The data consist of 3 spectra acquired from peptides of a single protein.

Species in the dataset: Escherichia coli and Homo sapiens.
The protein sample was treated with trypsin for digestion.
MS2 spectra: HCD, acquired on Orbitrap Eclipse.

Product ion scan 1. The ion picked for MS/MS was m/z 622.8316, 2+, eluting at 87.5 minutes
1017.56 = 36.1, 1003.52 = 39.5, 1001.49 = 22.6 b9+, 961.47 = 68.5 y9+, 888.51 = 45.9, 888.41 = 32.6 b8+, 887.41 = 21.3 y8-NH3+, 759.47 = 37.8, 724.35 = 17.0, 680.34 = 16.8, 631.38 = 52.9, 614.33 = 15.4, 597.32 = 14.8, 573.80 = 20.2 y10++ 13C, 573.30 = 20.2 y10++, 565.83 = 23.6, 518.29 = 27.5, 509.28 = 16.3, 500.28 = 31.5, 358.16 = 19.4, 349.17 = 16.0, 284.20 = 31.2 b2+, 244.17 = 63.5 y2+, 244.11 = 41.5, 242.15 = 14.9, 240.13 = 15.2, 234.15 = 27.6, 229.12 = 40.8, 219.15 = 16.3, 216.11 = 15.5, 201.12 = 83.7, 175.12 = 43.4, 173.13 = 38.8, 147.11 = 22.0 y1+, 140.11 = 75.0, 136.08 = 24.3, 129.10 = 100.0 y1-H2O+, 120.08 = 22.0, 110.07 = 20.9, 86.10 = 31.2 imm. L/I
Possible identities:
#1 VK(+56.03)GDMDVSLPK (confidence 0.85)

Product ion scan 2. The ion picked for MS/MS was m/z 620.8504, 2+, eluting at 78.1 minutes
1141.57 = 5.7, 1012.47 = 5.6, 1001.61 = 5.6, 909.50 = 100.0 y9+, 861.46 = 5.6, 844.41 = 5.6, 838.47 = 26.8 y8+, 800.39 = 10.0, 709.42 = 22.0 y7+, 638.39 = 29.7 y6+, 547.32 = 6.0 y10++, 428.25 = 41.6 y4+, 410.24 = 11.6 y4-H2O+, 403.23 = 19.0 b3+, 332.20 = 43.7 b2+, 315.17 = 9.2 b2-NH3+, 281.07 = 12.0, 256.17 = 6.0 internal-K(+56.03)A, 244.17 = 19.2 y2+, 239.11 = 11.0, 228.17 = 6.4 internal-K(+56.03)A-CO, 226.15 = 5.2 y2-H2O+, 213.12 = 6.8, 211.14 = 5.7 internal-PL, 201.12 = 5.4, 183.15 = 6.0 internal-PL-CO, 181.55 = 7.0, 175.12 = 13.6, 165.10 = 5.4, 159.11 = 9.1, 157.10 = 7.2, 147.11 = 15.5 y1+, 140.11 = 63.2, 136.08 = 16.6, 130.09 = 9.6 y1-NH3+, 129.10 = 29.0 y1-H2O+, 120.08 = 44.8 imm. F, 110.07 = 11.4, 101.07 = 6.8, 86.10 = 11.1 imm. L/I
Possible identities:
#1 FK(+56.03)AEAPLPSPK (confidence 0.90)

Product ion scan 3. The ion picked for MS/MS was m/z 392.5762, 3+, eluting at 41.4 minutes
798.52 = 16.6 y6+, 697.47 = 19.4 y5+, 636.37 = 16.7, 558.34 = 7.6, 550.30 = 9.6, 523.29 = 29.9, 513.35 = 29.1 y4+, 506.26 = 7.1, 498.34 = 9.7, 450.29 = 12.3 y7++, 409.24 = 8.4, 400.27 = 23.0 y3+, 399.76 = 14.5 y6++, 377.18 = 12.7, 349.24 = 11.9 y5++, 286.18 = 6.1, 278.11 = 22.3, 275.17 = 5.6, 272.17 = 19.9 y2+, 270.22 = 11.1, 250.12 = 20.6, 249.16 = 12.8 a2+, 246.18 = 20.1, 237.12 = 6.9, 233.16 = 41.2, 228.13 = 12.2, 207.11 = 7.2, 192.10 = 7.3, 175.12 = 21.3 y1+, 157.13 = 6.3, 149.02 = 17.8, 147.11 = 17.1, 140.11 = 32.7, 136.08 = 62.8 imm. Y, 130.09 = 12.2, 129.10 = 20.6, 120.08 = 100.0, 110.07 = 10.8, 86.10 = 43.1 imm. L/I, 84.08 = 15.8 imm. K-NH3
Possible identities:
#1 IYTTK(+56.03)IKPR (confidence 0.90)

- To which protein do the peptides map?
  Neuroblast differentiation-associated protein AHNAK (AHNAK, Q09666, Homo sapiens).